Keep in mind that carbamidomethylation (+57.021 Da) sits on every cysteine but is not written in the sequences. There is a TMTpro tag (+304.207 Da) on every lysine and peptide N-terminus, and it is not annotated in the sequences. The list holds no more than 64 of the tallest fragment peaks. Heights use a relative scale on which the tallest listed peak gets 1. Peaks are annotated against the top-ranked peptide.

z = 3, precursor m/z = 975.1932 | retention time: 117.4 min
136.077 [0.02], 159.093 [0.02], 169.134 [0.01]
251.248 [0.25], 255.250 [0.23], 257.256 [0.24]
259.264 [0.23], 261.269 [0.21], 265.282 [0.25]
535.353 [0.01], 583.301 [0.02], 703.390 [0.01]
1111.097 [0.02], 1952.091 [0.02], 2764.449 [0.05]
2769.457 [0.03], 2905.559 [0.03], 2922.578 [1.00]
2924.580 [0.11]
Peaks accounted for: 136.077: imm. Y, 159.093: imm. W, 535.353: y3(2+), 703.390: b4, 1111.097: y14(2+)
Peptide candidates:
  SPVDYGTSAGVWSQDKWK 60%

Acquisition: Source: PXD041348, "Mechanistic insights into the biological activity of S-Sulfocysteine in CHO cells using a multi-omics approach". Organism: Cricetulus griseus. Experimental condition: run type: fraction series; strain: CHO-K1 GS; material: cells; extract: tryptic peptides, high pH reversed-phase fraction; fraction: fraction 4. Protease used: trypsin. Analysis was carried out on timsTOF Pro.